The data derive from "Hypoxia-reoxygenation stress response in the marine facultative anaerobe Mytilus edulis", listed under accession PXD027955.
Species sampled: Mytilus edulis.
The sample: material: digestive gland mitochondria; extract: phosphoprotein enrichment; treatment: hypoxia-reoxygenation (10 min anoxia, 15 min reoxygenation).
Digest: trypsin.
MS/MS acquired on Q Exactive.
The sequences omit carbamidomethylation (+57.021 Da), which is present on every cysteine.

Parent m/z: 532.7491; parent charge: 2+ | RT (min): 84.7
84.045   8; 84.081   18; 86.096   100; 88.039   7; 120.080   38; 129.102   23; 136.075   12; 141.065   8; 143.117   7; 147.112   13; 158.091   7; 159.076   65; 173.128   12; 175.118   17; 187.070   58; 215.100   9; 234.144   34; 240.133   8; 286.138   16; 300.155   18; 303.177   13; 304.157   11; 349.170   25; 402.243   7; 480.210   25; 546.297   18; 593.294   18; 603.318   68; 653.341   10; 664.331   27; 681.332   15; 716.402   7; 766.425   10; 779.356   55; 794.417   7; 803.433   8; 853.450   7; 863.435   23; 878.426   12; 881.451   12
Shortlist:
* DAVDALMDSK - very high
Elemental formula: C43H73N11O18S; Error: -1.8 ppm; Bonds covered: 8 of 9; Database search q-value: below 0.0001; Measured neutral mass: 1063.484 Da; Order not shown by the fragments: D1-A2
Peak assignments: y1 (147.112); y2 (234.144); y3 (349.170); y4 (480.210); y5 (593.294); y6 (664.331); y7 (779.356); y8 (878.426); b2 (187.070); b3 (286.138); y1-H2O (129.102); a1 (88.039); a2 (159.076); internal-VD (215.100); internal-DAL (300.155); immonium K-NH3 (84.081); immonium L/I (86.096)